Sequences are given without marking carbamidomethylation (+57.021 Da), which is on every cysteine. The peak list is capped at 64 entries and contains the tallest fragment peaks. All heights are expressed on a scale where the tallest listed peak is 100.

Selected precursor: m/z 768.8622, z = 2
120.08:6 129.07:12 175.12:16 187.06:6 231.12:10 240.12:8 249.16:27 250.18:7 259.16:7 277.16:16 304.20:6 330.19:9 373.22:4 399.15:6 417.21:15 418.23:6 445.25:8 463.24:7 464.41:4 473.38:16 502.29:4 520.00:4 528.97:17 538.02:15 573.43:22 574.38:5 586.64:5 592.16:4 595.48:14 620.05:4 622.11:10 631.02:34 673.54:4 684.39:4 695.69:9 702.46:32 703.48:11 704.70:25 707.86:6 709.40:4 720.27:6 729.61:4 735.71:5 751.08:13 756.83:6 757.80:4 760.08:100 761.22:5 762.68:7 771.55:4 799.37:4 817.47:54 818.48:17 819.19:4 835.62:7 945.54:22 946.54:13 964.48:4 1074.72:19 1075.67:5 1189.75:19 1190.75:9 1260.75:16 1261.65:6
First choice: EFADEKDEGVLER
Confidence in the match: very strong, 99%
Competing matches: none
Modified residues: none; Formula: C65H101N17O26; Theoretical neutral mass: 1535.7104 Da; Mass error: -0.3 ppm; Share of listed intensity explained: 80%; Taxon: Toxoplasma gondii; Precursor neutral mass: 1535.710 Da
Assigned peaks: 120.08 = imm(F), 175.12 = y(1), 249.16 = a(2), 259.16 = b(2)-H2O, 277.16 = b(2), 304.20 = y(2), 330.19 = b(3)-H2O, 417.21 = y(3), 418.23 = y(3) 13C, 445.25 = b(4)-H2O, 463.24 = b(4), 473.38 = y(8)²⁺, 528.97 = y(9)-H2O²⁺, 538.02 = y(9)²⁺, 573.43 = y(5), 592.16 = b(5), 595.48 = y(10)²⁺, 622.11 = y(11)-H2O²⁺, 631.02 = y(11)²⁺, 684.39 = y(6)-H2O, 702.46 = y(6), 703.48 = y(6) 13C, 704.70 = y(12)²⁺, 720.27 = b(6), 760.08 = prec-H2O²⁺, 799.37 = y(7)-H2O, 817.47 = y(7), 818.48 = y(7) 13C, 945.54 = y(8), 946.54 = y(8) 13C, 964.48 = b(8), 1074.72 = y(9), 1075.67 = y(9) 13C, 1189.75 = y(10), 1190.75 = y(10) 13C, 1260.75 = y(11), 1261.65 = y(11) 13C

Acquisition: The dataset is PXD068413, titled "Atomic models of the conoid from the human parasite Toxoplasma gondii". In terms of species, the sample is from Toxoplasma gondii. Protein digestion was performed with trypsin. Data acquired on Orbitrap Eclipse. Fragments were measured at unit resolution, so match them within 0.5 m/z.